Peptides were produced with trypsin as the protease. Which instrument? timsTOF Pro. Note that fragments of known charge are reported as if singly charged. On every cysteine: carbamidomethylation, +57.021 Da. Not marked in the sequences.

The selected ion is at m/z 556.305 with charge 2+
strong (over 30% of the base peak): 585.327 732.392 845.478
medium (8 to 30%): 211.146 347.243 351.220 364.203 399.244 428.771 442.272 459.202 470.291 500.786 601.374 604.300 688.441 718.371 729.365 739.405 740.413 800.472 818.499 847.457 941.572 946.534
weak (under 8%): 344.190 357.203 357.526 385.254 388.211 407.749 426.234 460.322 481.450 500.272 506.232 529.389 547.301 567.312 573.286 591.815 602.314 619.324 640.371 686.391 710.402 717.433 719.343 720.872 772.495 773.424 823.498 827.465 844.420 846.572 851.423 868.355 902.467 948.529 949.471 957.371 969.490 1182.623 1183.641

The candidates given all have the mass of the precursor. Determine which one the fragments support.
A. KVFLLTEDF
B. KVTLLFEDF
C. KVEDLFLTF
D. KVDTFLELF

Option C: KVEDLFLTF.

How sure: 98%
Marked peaks: 640.371 (y5) | 585.327 (b5) | 732.392 (b6) | 845.478 (b7) | 946.534 (b8) | 211.146 (b2-NH3) | 567.312 (b5-H2O) | 827.465 (b7-H2O) | 547.301 (p-H2O^2+)